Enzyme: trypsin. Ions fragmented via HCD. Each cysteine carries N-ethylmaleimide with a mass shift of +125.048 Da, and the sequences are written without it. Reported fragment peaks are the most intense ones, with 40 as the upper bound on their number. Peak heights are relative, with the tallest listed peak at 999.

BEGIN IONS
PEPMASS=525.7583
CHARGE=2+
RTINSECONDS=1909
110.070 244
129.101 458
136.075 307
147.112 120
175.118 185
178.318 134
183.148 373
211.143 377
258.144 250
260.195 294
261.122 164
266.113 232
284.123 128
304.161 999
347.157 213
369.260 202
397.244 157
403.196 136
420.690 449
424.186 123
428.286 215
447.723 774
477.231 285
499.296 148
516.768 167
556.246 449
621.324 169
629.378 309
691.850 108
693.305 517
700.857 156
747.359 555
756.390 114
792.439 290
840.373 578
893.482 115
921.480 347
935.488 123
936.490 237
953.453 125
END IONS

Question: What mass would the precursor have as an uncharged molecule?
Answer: M = (m/z − 1.00728) × 2 = 1049.502 Da.

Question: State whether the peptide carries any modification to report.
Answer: None.

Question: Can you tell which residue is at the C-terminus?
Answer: That is arginine (R).

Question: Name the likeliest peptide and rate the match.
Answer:
- PLFHHDER (almost certain)

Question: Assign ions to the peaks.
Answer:
175.118,y_1 +R
304.161,y_2 +E
556.246,y_4 +HD
693.305,y_5 +H
347.157,y_5 2+
840.373,y_6 +F
420.690,y_6 2+
953.453,y_7 +L
477.231,y_7 2+
211.143,b_2 +PL
747.359,b_6
183.148,a_2
110.070,imm. H

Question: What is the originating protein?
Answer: Formin binding protein (Rt10032_c03g1551, A0A511KDQ1, Rhodotorula toruloides), residues 447 to 454; it is shared, with other genes numbering 3.